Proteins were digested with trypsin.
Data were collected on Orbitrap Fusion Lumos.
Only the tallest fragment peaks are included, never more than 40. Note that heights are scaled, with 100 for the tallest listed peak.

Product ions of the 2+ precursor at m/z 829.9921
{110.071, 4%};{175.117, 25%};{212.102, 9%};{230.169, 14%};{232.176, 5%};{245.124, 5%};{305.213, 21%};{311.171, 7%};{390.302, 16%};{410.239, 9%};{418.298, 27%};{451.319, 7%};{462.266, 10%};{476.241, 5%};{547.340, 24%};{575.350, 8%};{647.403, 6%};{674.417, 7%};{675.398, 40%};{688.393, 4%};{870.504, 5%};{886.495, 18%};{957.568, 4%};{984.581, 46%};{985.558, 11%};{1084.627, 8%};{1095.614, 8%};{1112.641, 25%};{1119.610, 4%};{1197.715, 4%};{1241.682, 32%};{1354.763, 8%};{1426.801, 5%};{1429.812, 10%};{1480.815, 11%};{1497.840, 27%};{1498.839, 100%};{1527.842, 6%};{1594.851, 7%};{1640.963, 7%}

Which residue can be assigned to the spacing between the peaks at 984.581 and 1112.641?
Delta = 128.060; match: glutamine (Q) (residue mass 128.059).

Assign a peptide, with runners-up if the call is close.
(+304.21)-LEQPNVVISLSR [0.99]

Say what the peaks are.
y(1) (175.117), y(4) (462.266), y(5) (575.350), y(6) (674.417), y(9) (984.581), y(10) (1112.641), y(11) (1241.682), b(1) (418.298), b(2) (547.340), b(3) (675.398), b(5) (886.495), b(6) (985.558), b(7) (1084.627), b(8) (1197.715), y(2)-NH3 (245.124), y(8)-NH3 (870.504), y(10)-NH3 (1095.614), a(1) (390.302), a(3) (647.403), a(6) (957.568), internal PN (212.102), internal PNV (311.171), internal PNVV (410.239), cleaved tag (305.213)

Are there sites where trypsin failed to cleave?
No missed sites.

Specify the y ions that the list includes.
y1, y4, y5, y6, y9, y10 and y11.